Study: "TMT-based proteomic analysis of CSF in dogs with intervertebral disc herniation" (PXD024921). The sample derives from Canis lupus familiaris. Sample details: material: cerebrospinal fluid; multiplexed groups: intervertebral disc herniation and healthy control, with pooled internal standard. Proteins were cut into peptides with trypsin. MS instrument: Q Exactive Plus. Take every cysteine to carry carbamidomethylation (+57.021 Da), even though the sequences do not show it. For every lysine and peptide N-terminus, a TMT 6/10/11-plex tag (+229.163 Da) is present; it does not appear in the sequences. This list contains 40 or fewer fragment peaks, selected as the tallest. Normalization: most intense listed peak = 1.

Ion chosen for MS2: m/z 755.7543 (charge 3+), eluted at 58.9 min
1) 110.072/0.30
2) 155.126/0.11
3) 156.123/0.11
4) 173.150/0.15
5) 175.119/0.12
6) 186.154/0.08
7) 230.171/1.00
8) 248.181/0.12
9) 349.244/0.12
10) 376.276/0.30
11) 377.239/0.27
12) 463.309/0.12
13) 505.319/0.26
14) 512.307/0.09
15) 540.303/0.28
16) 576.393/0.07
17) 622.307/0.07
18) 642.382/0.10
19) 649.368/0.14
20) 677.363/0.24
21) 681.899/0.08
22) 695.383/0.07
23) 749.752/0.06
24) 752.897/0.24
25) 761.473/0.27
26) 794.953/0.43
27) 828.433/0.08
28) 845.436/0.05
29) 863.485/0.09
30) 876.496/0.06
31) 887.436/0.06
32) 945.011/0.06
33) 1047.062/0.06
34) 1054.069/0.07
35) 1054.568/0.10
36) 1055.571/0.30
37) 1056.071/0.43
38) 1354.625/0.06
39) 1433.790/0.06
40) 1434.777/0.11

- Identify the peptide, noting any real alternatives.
    FYHPEKEDGQLSK (confidence 99%)

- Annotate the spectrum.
  230.171 [tag ion], 794.953 [y10++], 376.276 [y1], 110.072 [imm(H)], 540.303 [b2], 377.239 [b1], 761.473 [y5], 752.897 [b8++], 677.363 [b3], 649.368 [a3], 463.309 [y2], 349.244 [a1], 512.307 [a2], 863.485 [y11++], 828.433 [internal PEKED], 681.899 [y8++], 695.383 [b7++], 576.393 [y3], 749.752 [parent-H2O+++], 945.011 [y12++], 876.496 [y6], 845.436 [b10++]

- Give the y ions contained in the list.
  y1, y2, y3, y5, y6, y8, y10, y11 and y12.

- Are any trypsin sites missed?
  Count: 1. Location: after K6.